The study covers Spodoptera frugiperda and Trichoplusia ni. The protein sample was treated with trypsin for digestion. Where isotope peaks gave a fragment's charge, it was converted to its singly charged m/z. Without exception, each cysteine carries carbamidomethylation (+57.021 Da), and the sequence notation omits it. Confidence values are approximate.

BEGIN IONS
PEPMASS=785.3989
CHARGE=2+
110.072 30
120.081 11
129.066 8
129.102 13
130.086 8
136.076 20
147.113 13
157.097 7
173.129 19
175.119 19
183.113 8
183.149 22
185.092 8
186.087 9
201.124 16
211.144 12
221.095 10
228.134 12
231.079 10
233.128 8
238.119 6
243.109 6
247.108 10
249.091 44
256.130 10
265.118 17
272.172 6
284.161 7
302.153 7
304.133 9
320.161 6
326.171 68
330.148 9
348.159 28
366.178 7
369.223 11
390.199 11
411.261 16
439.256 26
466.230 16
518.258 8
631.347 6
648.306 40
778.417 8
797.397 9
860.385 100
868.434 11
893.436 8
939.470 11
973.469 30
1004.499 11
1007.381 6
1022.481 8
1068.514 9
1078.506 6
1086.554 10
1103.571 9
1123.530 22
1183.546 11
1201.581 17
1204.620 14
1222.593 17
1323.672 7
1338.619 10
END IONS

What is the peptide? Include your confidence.
DLHTVEEYTIPPR (99%)

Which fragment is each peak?
110.072 = immonium H | 136.076 = immonium Y | 175.119 = y1 | 201.124 = a2 | 272.172 = y2 | 366.178 = b3 | 369.223 = y3 | 1004.499 = y8 | 1086.554 = y9-NH3 | 1103.571 = y9 | 1201.581 = b10 | 1204.620 = y10 | 1323.672 = y11-H2O

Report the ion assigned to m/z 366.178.
The peak at m/z 366.178 is b3: the first 3 residues (DLH), charge 1+.